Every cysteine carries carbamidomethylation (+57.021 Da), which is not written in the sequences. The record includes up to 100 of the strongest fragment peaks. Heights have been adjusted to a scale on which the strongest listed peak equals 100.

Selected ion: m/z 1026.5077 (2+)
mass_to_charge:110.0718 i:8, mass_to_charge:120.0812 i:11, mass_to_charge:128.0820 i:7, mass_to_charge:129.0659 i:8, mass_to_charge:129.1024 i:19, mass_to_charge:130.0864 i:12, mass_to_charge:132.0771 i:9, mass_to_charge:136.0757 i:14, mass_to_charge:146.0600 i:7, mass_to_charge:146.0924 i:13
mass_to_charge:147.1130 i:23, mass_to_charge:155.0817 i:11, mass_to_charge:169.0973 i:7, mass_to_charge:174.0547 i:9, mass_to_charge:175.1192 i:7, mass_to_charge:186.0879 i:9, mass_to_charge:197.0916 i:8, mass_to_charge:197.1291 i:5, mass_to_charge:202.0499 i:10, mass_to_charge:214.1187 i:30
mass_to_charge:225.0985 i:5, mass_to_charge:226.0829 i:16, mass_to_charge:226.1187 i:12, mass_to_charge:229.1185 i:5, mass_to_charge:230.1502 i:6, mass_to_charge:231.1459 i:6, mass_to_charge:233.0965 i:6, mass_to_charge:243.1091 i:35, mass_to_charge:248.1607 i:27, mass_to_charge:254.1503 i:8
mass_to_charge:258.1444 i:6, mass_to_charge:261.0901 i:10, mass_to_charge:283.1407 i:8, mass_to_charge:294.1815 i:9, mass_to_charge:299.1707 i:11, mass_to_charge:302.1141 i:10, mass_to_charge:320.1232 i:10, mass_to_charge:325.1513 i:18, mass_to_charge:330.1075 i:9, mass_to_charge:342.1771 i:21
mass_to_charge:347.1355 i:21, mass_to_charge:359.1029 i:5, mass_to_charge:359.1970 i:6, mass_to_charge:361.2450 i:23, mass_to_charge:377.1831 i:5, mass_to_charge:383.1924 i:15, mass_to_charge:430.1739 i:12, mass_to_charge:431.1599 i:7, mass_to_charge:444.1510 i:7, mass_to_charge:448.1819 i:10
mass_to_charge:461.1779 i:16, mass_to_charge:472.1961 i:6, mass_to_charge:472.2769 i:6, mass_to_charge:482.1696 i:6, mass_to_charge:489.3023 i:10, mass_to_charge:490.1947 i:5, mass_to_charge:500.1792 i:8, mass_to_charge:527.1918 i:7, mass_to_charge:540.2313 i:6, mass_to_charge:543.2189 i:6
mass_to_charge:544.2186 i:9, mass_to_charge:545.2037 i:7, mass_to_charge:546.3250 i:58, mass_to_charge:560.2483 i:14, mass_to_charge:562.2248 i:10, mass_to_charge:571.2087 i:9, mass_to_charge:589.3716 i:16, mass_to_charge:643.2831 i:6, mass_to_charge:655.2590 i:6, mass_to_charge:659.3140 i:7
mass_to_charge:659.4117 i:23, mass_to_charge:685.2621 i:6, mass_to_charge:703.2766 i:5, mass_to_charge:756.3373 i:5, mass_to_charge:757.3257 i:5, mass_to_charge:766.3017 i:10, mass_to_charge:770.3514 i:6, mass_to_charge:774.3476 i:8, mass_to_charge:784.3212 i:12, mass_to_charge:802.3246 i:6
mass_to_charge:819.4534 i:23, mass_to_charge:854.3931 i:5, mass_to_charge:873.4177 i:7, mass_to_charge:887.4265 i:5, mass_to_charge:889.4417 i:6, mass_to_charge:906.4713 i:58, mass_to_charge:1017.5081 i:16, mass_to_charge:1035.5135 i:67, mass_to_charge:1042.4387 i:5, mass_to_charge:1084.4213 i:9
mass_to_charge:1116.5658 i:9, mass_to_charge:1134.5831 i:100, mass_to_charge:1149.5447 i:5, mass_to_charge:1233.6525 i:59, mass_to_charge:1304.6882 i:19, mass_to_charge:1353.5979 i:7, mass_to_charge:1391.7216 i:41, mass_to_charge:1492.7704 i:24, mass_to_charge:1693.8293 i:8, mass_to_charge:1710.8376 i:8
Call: VNQW(+31.99)TSAVVESCLGQLTK, good, 90%
PTMs: dioxidation on W4; Chemical formula: C87H142N24O31S; Precursor error: +0.7 ppm; Bond coverage: 15 of 17; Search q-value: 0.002; Protein match: Dynein light chain Tctex-type (LOC118281701, A0A2H1VHV3); Protein positions: 42-59; Precursor neutral mass: 2051.001 Da
Annotated peaks: 129.1024 is y1-H2O, 130.0864 is y1-NH3, 147.1130 is y1, 186.0879 is internal GQ, 197.0916 is b2-NH3, 214.1187 is b2, 229.1185 is internal VE, 230.1502 is y2-H2O, 243.1091 is internal NQ, 248.1607 is y2, 258.1444 is internal SAV, 299.1707 is internal LGQ, 302.1141 is internal W(+31.99)T-H2O, 320.1232 is internal W(+31.99)T, 325.1513 is b3-NH3, 342.1771 is b3, 347.1355 is internal QW(+31.99), 361.2450 is y3, 430.1739 is internal QW(+31.99)T-H2O, 448.1819 is internal QW(+31.99)T, 461.1779 is internal NQW(+31.99), 472.2769 is y4-NH3, 489.3023 is y4, 490.1947 is internal ESCL, 543.2189 is b4-NH3, 546.3250 is y5, 560.2483 is b4, 562.2248 is internal NQW(+31.99)T, 643.2831 is b5-H2O, 659.4117 is y6, 889.4417 is y8-NH3, 906.4713 is y8, 1017.5081 is b9, 1035.5135 is y9, 1116.5658 is y10-H2O, 1134.5831 is y10, 1233.6525 is y11, 1304.6882 is y12, 1391.7216 is y13, 1492.7704 is y14, 1710.8376 is y15

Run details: Species listed for the study: Spodoptera frugiperda and Trichoplusia ni. Digestion was done with trypsin. Peaks come from MaxQuant's processed lists, in which most multiply charged fragments are given as 1+.